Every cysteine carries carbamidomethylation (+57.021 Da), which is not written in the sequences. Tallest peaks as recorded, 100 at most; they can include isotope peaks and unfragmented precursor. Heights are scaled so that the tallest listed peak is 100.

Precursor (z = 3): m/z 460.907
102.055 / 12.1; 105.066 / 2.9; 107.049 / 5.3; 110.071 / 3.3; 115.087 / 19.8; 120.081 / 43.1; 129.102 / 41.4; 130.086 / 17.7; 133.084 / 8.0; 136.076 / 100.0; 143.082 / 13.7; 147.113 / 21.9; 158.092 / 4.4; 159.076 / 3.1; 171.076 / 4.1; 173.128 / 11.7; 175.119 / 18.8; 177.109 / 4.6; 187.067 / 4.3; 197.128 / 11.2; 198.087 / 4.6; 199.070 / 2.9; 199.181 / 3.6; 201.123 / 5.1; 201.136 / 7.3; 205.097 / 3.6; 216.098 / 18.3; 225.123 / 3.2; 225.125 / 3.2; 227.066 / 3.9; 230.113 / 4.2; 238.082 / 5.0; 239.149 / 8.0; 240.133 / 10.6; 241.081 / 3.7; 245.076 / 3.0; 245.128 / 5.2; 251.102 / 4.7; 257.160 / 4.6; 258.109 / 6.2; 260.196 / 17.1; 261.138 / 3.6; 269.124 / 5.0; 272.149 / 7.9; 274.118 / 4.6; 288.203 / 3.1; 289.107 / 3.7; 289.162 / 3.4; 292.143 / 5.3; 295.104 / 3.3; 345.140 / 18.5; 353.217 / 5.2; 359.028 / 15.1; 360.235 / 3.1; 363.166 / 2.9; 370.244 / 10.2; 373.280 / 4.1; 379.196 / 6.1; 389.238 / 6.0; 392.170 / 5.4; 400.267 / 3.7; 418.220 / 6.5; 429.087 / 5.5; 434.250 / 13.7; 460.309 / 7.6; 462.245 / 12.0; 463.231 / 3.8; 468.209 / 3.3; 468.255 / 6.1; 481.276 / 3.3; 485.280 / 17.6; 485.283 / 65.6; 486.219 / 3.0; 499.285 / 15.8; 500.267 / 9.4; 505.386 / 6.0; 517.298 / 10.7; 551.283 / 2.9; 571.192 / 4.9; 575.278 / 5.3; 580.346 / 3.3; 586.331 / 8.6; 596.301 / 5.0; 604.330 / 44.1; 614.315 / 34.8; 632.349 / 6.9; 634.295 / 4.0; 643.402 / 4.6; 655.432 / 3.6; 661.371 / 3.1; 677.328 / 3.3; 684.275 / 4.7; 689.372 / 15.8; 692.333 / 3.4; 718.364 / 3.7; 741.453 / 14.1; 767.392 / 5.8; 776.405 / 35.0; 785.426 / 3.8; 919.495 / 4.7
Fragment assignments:
mz,ion
147.113,y1 +K
260.196,y2 +I
389.238,y3 +E
517.298,y4 +Q
604.330,y5 +S
767.392,y6 +Y
257.160,b2 +KQ
370.244,b3 +I
499.285,b4 +E
614.315,b5 +D
129.102,y1-H2O
130.086,y1-NH3
500.267,y4-NH3
239.149,b2-H2O
240.133,b2-NH3
120.081,b2-H2O^2+
353.217,b3-NH3
481.276,b4-H2O
596.301,b5-H2O
345.140,int SQE
486.219,int QIED
102.055,immonium E
136.076,immonium Y
Proposed peptide: KQIEDYSQEIK
Posterior probability: 0.99
Modified residues: none; Elemental formula: C60H97N15O22; Explained intensity: 44%; Bond coverage: 9 of 10; Source protein: ATP synthase subunit alpha, chloroplastic (atpA, Q6YXK3); Protein positions: 15-25; Observed mass: 1379.699 Da

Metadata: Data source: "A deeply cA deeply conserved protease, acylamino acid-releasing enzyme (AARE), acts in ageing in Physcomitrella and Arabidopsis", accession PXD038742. The study examines the role of acylamino acid-releasing enzymes (AARE), proteases acting on oxidized proteins, in plant ageing in the moss Physcomitrella and in Arabidopsis. Proteomics here covers immunoprecipitations of Citrine-tagged PpAARE isoforms from Physcomitrella protonema to identify the tagged protein and its interaction partners, including other AARE isoforms. The sample: organism: Physcomitrella patens. Proteolysis was carried out with trypsin. Tandem mass spectra were obtained on Q Exactive.